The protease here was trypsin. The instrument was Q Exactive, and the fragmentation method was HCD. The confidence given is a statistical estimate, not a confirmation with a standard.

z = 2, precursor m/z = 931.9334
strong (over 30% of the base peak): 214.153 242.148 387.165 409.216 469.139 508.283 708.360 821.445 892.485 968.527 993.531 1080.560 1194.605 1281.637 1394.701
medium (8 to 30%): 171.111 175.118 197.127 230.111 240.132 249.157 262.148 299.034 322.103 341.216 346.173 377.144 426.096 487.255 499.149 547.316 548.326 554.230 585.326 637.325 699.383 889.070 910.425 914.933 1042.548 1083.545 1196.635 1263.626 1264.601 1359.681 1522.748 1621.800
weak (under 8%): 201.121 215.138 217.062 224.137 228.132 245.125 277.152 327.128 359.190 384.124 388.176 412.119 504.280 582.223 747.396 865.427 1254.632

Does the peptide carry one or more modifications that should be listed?
Yes, this peptide has trioxidation on C3 and oxidation on M4.

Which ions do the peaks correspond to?
175.118 (y1), 262.148 (y2), 409.216 (y3), 508.283 (y4), 637.325 (y5), 708.360 (y6), 821.445 (y7), 892.485 (y8), 993.531 (y9), 1080.560 (y10), 1194.605 (y11), 1281.637 (y12), 1394.701 (y13), 171.111 (b2), 322.103 (b3), 469.139 (b4), 582.223 (b5), 245.125 (y2-NH3), 1263.626 (y12-H2O), 1264.601 (y12-NH3), 554.230 (a5), 201.121 (internal IS), 299.034 (internal C[+47.9847]M[+15.9949]), 412.119 (internal C[+47.9847]M[+15.9949]I), 499.149 (internal C[+47.9847]M[+15.9949]IS)

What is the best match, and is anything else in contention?
#1 AVC[+47.9847]M[+15.9949]ISNSTAIAEVFSR | 0.90

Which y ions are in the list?
y1, y2, y3, y4, y5, y6, y7, y8, y9, y10, y11, y12 and y13.

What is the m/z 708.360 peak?
The peak at m/z 708.360 belongs to y6, i.e. the last 6 residues (AEVFSR), charge 1+.